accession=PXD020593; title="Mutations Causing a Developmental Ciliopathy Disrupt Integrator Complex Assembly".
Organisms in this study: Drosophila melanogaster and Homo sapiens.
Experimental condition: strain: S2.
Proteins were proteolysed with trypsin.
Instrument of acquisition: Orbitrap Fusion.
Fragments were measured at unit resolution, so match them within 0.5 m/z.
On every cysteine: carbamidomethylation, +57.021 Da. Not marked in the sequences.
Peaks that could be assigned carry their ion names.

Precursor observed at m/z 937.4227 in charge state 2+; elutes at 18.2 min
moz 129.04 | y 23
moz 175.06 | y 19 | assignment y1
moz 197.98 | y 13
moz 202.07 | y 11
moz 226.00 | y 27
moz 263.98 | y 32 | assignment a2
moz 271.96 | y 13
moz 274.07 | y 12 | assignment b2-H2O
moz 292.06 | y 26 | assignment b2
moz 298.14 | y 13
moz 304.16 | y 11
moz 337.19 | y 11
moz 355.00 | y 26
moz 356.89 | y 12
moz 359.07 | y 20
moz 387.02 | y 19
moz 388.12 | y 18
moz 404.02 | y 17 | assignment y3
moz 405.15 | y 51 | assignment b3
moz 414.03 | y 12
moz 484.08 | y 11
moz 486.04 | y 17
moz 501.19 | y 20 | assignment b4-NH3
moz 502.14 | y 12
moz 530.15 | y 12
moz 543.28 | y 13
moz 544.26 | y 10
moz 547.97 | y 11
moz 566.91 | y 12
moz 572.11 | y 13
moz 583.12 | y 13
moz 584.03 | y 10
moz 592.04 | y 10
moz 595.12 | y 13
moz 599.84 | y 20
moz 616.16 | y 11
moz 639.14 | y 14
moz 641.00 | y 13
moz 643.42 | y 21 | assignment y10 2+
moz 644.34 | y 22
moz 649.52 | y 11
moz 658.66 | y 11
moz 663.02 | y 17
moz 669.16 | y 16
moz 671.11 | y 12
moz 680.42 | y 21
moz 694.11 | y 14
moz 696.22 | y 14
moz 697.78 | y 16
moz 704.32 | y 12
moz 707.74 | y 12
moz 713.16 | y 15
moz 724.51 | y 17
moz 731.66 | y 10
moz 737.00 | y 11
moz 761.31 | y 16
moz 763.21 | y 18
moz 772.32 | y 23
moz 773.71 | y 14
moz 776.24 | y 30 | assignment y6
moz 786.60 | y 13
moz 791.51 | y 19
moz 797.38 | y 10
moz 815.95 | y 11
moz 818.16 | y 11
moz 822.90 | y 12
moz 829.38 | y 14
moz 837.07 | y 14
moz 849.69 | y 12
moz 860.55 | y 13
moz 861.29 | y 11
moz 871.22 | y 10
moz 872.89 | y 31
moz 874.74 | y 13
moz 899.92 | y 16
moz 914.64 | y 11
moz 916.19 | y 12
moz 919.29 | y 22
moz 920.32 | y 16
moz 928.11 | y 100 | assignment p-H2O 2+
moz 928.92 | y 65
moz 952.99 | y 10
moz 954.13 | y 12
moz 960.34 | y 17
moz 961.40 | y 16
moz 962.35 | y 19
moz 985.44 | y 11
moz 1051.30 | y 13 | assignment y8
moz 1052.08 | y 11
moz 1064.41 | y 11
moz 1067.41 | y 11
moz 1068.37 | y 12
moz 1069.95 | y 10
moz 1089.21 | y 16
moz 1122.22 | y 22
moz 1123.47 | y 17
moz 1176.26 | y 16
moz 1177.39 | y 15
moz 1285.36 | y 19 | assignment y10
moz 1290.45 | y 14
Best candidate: QYLLAYACDEKDNDR
Confidence: 99%
Next best: none
Mods: only the fixed ones
Intensity explained: 21%
Bonds covered: 7 of 14
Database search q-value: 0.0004
Protein: GM21396p (tex, Q8MSF3)
Taxon: Drosophila melanogaster
Precursor neutral mass: 1872.831 Da
Order not fixed by the main ion series: Q1-Y2, L4-A5, Y6-A7, C8-D9, E10-D12, N13-D14